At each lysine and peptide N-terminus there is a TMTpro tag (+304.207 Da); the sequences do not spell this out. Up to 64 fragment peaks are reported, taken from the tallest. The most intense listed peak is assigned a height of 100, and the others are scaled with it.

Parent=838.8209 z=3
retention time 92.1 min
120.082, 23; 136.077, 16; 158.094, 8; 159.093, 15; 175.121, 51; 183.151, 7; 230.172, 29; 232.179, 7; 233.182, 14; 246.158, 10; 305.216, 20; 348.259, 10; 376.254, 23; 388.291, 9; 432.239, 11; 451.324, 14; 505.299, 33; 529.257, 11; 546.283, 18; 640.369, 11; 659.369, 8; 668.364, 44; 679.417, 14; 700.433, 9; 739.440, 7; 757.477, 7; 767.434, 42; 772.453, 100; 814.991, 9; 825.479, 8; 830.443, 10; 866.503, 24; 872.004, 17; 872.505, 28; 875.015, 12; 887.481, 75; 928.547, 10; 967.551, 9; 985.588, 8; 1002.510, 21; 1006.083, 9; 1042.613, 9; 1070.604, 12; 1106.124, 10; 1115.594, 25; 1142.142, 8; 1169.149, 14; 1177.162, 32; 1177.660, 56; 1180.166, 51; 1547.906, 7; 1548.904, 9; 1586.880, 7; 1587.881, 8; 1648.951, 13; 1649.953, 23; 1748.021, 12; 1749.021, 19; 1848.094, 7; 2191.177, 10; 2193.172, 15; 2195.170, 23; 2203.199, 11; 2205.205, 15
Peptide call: AEYVVTKLDDLINWAR (prob. 99%)
Elemental formula: C103[13C]14H186N24[15N]4O32 | Backbone bonds with an ion: 15 of 15 | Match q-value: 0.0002 | Observed mass: 2513.441 Da
Peaks accounted for:
y1 +R	175.121
y2 +A	246.158
y3 +W	432.239
y4 +N	546.283
y5 +I	659.369
y6 +L	772.453
y7 +D	887.481
y8 +D	1002.510
y9 +L	1115.594
y10 +K	1547.906
y11 +T	1648.951
y12 +V	1748.021
b1 +A	376.254
b2 +E	505.299
b3 +Y	668.364
b4 +V	767.434
b5 +V	866.503
b6 +T	967.551
b7++ +K	700.433
b10++ +LDD	872.004
b11++ +L	928.547
y1-NH3	158.094
y4-NH3	529.257
a1	348.259
a3	640.369
a4	739.440
immonium Y	136.077
immonium W	159.093
tag ion	305.216
b10++ isotope	872.505
y10 isotope	1548.904
y11 isotope	1649.953
y12 isotope	1749.021

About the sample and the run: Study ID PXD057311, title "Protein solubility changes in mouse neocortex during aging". The sample was prepared from Mus musculus. For digestion, trypsin was used. Instrument = Orbitrap Exploris 480; fragmentation = HCD.